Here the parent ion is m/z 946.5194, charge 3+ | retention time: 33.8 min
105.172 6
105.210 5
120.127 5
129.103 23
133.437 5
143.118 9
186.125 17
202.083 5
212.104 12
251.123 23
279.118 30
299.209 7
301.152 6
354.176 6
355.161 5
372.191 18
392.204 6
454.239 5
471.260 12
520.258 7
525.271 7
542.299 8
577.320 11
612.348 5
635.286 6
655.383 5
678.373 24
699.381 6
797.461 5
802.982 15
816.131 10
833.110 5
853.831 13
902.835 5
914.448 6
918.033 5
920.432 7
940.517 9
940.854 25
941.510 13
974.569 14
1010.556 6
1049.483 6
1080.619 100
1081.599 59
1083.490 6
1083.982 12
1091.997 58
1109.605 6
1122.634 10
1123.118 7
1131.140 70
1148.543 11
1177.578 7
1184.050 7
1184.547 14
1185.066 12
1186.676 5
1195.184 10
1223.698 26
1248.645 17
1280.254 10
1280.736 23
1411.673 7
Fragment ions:
  612.348 y(6)+
  699.381 y(7)+ +S
  802.982 y(15)++
  918.033 y(17)++ +TE
  974.569 y(18)++ +L
  1080.619 y(20)++ +PD
  1131.140 y(21)++ +T
  1195.184 y(22)++ +K
  1223.698 y(23)++ +G
  816.131 y(23)+++
  1280.254 y(24)++ +L
  853.831 y(24)+++
  279.118 b(2)+ +MF
  392.204 b(3)+ +L
  577.320 b(5)+ +GK
  678.373 b(6)+ +T
  1122.634 y(21)-NH3++
  1186.676 y(22)-NH3++
  251.123 a(2)+
  940.517 p-H2O+++
  940.854 p-NH3+++
  186.125 internal GK
  299.209 internal LGK
Peptide candidates:
1. MFLGKTPDLTEVRPELVVLSPGVSPR (0.90)
Mods: none; Elemental formula: C128H213N33O37S; Mass error: -5.5 ppm; Matched intensity: 50%; Bond coverage: 10 of 25; Protein match: UDP-N-acetylmuramoylalanine--D-glutamate ligase (murD, A0A8S0X6Y9); Position in protein: 69-94; Species: Acididesulfobacillus acetoxydans; Measured neutral mass: 2836.536 Da; Order not shown by the fragments: M1-F2, P7-D8, T10-E11, V12-L19, P21-R26
Another precursor seems to contribute: AVSNVAIPSEDDVEYAKEWVDMNQK, charge 3, m/z 946.45; its peaks: b(4)+ 372.191, b(5)+ 471.260, y(4)+ 520.258, b(6)+ 542.299, y(5)+ 635.286, b(7)+ 655.383, y(7)+ 920.432, y(8)+ 1049.483, y(9)+ 1177.578, y(11)+ 1411.673

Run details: Sample origin: Acididesulfobacillus acetoxydans. Recorded for this sample: strain: DSM 29876; material: cells; medium: anoxic basal medium with glycerol and yeast extract; time: mid-exponential phase; treatment: sulfate as electron acceptor (20 mM sulfate). The sample was digested using trypsin. The mass spectrometer used was Orbitrap Exploris 480, with HCD as the fragmentation method.